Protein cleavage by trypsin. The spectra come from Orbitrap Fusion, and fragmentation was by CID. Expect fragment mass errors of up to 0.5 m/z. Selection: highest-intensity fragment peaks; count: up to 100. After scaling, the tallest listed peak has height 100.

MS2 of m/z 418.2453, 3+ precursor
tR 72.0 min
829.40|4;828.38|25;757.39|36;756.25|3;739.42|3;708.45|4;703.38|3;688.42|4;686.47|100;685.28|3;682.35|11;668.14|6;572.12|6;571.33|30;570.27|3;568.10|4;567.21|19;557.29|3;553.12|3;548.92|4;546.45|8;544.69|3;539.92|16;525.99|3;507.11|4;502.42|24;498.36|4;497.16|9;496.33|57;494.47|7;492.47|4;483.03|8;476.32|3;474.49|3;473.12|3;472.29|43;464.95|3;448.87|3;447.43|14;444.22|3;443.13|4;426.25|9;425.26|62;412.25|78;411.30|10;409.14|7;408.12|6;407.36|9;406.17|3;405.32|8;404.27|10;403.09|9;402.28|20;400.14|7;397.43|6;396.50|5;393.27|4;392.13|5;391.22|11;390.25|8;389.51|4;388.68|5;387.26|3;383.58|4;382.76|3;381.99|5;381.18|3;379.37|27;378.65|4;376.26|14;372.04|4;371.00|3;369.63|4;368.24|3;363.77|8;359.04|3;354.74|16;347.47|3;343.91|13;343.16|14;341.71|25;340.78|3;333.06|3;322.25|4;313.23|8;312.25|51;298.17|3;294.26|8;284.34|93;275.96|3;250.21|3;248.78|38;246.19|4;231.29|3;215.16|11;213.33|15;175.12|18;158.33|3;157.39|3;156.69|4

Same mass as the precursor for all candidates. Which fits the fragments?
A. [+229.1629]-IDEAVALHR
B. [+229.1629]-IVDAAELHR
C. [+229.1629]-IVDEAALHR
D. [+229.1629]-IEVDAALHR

Candidate D: [+229.1629]-IEVDAALHR. Matched b and y ions by option: 12 for A, 11 for B, 16 for C and 19 for D.

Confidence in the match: firm, 99%
Fragment assignments: 175.12 is y1 | 312.25 is y2 | 425.26 is y3 | 213.33 is y3^2 | 496.33 is y4 | 248.78 is y4^2 | 567.21 is y5 | 284.34 is y5^2 | 682.35 is y6 | 341.71 is y6^2 | 391.22 is y7^2 | 343.16 is b1 | 472.29 is b2 | 571.33 is b3 | 686.47 is b4 | 757.39 is b5 | 379.37 is b5^2 | 828.38 is b6 | 539.92 is b8^2 | 412.25 is precursor-18^3 | 426.25 is y3 isotope | 473.12 is b2 isotope | 497.16 is y4 isotope | 568.10 is y5 isotope | 829.40 is b6 isotope